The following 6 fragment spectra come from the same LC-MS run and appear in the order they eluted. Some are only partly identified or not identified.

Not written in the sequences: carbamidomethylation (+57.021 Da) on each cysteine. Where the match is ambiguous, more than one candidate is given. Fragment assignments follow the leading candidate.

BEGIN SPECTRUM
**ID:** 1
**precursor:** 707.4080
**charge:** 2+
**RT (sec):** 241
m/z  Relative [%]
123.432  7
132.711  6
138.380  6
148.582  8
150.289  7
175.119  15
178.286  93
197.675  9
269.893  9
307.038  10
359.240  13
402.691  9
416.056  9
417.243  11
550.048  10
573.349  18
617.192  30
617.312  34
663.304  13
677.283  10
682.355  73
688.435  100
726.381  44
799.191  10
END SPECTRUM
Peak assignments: no ion series assigned
Proposed sequence: unassigned
Measured neutral mass: 1412.801 Da

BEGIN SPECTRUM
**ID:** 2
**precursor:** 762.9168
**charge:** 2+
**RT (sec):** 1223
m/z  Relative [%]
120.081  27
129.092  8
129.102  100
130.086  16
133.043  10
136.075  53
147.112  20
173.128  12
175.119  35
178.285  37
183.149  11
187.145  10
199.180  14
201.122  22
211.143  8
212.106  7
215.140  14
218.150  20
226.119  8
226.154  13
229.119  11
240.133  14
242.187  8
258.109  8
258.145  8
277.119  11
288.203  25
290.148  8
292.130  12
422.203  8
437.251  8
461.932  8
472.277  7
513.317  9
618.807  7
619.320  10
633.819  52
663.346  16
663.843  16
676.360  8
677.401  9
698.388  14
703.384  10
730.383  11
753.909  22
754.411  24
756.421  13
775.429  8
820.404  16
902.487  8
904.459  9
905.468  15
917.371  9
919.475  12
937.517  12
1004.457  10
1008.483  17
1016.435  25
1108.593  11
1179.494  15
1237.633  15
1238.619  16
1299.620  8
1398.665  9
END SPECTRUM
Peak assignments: no ion series assigned
Proposed sequence: unknown
Measured neutral mass: 1523.819 Da

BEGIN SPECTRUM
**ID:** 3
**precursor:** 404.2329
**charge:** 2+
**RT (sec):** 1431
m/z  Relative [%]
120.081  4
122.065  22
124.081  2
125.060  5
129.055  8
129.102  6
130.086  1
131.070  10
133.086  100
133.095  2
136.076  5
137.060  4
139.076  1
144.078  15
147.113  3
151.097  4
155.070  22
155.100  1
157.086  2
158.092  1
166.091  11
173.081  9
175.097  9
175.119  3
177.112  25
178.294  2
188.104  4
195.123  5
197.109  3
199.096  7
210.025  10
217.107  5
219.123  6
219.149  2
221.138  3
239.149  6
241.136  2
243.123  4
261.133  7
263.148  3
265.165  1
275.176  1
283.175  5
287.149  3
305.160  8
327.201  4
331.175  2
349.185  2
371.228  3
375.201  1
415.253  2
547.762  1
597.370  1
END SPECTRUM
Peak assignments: no ion series assigned
Proposed sequence: none found
Measured neutral mass: 806.451 Da

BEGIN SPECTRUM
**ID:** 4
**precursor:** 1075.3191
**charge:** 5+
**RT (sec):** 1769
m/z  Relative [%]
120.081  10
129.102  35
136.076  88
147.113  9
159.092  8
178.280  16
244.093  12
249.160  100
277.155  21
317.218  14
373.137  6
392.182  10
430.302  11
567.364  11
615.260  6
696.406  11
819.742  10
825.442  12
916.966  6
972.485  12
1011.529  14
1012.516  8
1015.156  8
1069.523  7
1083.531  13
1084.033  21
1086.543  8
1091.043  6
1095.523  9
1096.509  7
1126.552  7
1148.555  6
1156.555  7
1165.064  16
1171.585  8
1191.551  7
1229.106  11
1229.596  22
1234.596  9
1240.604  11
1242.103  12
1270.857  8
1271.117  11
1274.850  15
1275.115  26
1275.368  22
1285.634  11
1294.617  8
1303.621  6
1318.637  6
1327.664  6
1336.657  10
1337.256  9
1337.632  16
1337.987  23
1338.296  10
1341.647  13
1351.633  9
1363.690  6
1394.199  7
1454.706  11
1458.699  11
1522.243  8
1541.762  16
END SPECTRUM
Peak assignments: no ion series assigned
Proposed sequence: no peptide assigned
Measured neutral mass: 5371.559 Da

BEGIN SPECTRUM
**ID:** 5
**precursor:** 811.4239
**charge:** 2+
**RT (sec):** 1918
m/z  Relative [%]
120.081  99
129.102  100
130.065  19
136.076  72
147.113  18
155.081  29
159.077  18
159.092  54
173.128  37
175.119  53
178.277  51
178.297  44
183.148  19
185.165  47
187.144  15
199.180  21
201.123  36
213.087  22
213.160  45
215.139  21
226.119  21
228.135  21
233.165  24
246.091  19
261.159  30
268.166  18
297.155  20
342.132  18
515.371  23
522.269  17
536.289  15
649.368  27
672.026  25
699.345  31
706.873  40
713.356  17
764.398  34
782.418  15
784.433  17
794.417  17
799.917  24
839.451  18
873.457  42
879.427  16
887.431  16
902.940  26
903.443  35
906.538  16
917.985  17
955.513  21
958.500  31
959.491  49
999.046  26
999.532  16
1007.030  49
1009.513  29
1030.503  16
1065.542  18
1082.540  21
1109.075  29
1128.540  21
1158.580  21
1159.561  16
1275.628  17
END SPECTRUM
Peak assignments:
  175.119 y1 +R
  297.155 b3-H2O
Proposed sequence: KADTTTPTTSAITASR
Est. probability: 60%
Measured neutral mass: 1620.833 Da
Further peaks fit a co-eluting peptide: EAALHIFWNFPGIFGNQQQHYLDVIKR, 4+, precursor 811.17. Ions: b5 522.269, b7 782.418, y7 906.538, b9 1082.540

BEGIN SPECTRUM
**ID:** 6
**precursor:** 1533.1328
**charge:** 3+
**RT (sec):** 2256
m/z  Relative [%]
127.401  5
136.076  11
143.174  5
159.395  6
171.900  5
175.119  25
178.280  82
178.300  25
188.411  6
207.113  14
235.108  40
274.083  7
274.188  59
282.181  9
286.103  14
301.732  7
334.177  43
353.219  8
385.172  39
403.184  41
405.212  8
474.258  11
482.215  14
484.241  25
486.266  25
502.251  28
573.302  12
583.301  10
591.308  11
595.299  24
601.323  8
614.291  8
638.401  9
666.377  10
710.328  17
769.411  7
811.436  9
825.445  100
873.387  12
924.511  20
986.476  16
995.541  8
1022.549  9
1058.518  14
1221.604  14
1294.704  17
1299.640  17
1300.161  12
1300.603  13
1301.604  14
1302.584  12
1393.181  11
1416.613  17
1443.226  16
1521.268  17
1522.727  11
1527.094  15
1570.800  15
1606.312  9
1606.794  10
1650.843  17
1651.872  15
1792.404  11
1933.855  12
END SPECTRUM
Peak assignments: no ion series assigned
Proposed sequence: none found
Measured neutral mass: 4596.377 Da

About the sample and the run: Organism(s): Mus musculus. Sample details: material: chromatoid body from testis; genotype: control (Smg6 floxed, Ngn3-Cre negative); extract: DDX4 immunoprecipitation (chromatoid body isolation). The digesting enzyme was trypsin. The fragmentation method was HCD, and the measurements were made on LTQ Orbitrap Elite.